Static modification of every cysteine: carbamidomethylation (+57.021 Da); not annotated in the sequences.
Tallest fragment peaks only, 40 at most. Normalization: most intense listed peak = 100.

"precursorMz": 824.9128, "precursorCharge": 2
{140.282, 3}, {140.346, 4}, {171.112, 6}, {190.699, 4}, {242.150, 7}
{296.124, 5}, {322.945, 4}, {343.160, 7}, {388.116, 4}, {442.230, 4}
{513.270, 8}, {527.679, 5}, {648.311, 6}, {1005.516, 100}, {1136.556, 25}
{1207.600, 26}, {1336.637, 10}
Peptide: VAAAEAMPFLLECAR, 99%
Modifications: only the fixed ones; Elemental formula: C72H117N19O21S2; Precursor mass error: -0.1 ppm; From protein: Ran-binding protein 6 (Ranbp6, Q8BIV3); Protein positions: 729-743; Taxon: Mus musculus
Marked peaks:
{140.282, 3} <none>, {140.346, 4} <none>, {171.112, 6} <b2>, {190.699, 4} <none>, {242.150, 7} <b3>
{296.124, 5} <none>, {322.945, 4} <none>, {343.160, 7} <internal AAAE>, {388.116, 4} <none>, {442.230, 4} <b5>
{513.270, 8} <b6>, {527.679, 5} <none>, {648.311, 6} <y5>, {1005.516, 100} <y8>, {1136.556, 25} <y9>
{1207.600, 26} <y10>, {1336.637, 10} <y11>

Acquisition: The biological source of the sample is Mus musculus. Experimental condition: strain: GC-1 spermatogonial cell line; material: cell lysate; genotype: Flag-SENP8 overexpression; extract: anti-Flag immunoprecipitation, in-gel digest. The proteins had been digested by trypsin. Mass spectrometer: Orbitrap Fusion Lumos. Multiply charged fragments may be listed at their singly charged m/z, since the data were charge-deconvoluted.